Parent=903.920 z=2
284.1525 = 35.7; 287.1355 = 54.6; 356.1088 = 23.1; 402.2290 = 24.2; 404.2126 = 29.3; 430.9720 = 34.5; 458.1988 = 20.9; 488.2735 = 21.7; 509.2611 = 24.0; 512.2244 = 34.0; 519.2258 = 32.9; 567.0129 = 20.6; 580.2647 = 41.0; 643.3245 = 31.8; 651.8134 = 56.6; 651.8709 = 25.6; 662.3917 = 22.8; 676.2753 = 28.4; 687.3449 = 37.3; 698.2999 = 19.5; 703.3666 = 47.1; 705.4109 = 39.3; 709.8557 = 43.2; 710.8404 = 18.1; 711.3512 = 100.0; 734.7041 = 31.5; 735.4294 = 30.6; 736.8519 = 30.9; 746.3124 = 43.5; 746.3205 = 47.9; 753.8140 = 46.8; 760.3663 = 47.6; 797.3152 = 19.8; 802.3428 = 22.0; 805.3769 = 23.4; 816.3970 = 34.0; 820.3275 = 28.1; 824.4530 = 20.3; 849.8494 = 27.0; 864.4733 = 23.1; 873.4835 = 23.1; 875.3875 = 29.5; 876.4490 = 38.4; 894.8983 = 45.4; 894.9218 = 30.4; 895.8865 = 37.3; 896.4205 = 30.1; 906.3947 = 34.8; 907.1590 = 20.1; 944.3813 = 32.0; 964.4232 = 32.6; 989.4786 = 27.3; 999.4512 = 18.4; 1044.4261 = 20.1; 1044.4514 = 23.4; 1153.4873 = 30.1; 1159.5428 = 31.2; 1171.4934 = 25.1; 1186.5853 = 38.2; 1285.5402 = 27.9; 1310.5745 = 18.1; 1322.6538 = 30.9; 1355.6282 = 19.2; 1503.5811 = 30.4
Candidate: TGEFADQAN[+0.9840]HVNALYR
Confidence: speculative
Competing matches: TGEFADQ[+0.9840]ANHVNALYR, speculative
Localization is not certain.
Observed mass: 1805.825 Da
Peak assignments (best match):
284.1525 = 35.7 ?; 287.1355 = 54.6 ?; 356.1088 = 23.1 ?; 402.2290 = 24.2 ?; 404.2126 = 29.3 ?; 430.9720 = 34.5 ?; 458.1988 = 20.9 ?; 488.2735 = 21.7 ?; 509.2611 = 24.0 ?; 512.2244 = 34.0 ?; 519.2258 = 32.9 ?; 567.0129 = 20.6 ?; 580.2647 = 41.0 ?; 643.3245 = 31.8 ?; 651.8134 = 56.6 ?; 651.8709 = 25.6 ?; 662.3917 = 22.8 ?; 676.2753 = 28.4 ?; 687.3449 = 37.3 ?; 698.2999 = 19.5 ?; 703.3666 = 47.1 ?; 705.4109 = 39.3 ?; 709.8557 = 43.2 ?; 710.8404 = 18.1 ?; 711.3512 = 100.0 ?; 734.7041 = 31.5 ?; 735.4294 = 30.6 y6; 736.8519 = 30.9 ?; 746.3124 = 43.5 ?; 746.3205 = 47.9 ?; 753.8140 = 46.8 ?; 760.3663 = 47.6 y13++; 797.3152 = 19.8 ?; 802.3428 = 22.0 b8-H2O; 805.3769 = 23.4 ?; 816.3970 = 34.0 ?; 820.3275 = 28.1 ?; 824.4530 = 20.3 ?; 849.8494 = 27.0 ?; 864.4733 = 23.1 ?; 873.4835 = 23.1 ?; 875.3875 = 29.5 ?; 876.4490 = 38.4 ?; 894.8983 = 45.4 ?; 894.9218 = 30.4 prec-H2O++; 895.8865 = 37.3 ?; 896.4205 = 30.1 ?; 906.3947 = 34.8 ?; 907.1590 = 20.1 ?; 944.3813 = 32.0 ?; 964.4232 = 32.6 ?; 989.4786 = 27.3 ?; 999.4512 = 18.4 ?; 1044.4261 = 20.1 ?; 1044.4514 = 23.4 ?; 1153.4873 = 30.1 b11-H2O; 1159.5428 = 31.2 ?; 1171.4934 = 25.1 b11; 1186.5853 = 38.2 y10; 1285.5402 = 27.9 b12; 1310.5745 = 18.1 ?; 1322.6538 = 30.9 ?; 1355.6282 = 19.2 y12-NH3; 1503.5811 = 30.4 ?

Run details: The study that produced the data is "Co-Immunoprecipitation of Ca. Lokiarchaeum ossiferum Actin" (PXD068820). The sample material stems from Candidatus Lokiarchaeum ossiferum. Sample details: material: formaldehyde-crosslinked cell lysate; treatment: anti-Lokiactin antibody pull-down; extract: immunoprecipitation, on-bead digest. The proteins underwent trypsin digestion. The peptides were measured on timsTOF HT.